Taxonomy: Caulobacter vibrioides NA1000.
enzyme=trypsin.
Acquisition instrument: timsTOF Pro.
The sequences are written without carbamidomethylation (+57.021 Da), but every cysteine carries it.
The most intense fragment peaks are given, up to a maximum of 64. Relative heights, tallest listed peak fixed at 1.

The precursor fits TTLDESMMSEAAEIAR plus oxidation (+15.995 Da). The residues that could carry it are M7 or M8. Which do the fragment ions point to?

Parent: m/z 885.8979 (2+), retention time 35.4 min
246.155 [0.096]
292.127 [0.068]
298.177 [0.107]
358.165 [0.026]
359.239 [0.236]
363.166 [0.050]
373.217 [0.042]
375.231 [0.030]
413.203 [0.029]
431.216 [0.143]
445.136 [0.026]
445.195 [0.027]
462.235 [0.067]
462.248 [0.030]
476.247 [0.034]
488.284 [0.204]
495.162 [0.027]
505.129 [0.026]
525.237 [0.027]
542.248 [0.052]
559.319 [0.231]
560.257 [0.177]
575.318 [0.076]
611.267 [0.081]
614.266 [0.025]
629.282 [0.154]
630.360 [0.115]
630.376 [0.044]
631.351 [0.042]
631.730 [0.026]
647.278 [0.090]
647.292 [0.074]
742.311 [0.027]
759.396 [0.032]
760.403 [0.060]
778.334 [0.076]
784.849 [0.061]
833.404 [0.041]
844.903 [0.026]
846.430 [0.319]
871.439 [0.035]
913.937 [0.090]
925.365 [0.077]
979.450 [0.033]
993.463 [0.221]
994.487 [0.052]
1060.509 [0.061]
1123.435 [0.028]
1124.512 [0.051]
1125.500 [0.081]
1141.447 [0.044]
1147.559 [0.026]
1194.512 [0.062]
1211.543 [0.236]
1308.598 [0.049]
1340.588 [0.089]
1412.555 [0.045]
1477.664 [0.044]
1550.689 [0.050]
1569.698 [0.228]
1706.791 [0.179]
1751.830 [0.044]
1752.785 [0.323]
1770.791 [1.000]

With the modification on M8 there is a fit to b7 at 778.334 and y9 at 993.463; with it on M7 there is not. The site of modification is M8; the peptide is TTLDESMM[Oxidation]SEAAEIAR.

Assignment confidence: secure
Interpreted peaks:
1770.791: p
846.430: y8
359.239: y3
1211.543: y11
559.319: y5
993.463: y9
488.284: y4
560.257: b5
629.282: b6-H2O
431.216: b4
630.360: y6
298.177: b3-H2O
246.155: y2
1340.588: y12
925.365: b8
778.334: b7
647.292: b6
1194.512: y11-NH3
784.849: y14(2+)
1060.509: y10-CH4SO
542.248: b5-H2O
1124.512: y10
1550.689: y14-H2O
1412.555: b13
1141.447: b10
759.396: y7
413.203: b4-H2O
1123.435: b10-H2O
445.195: int(LDES)
495.162: int(ESMM[Oxidation])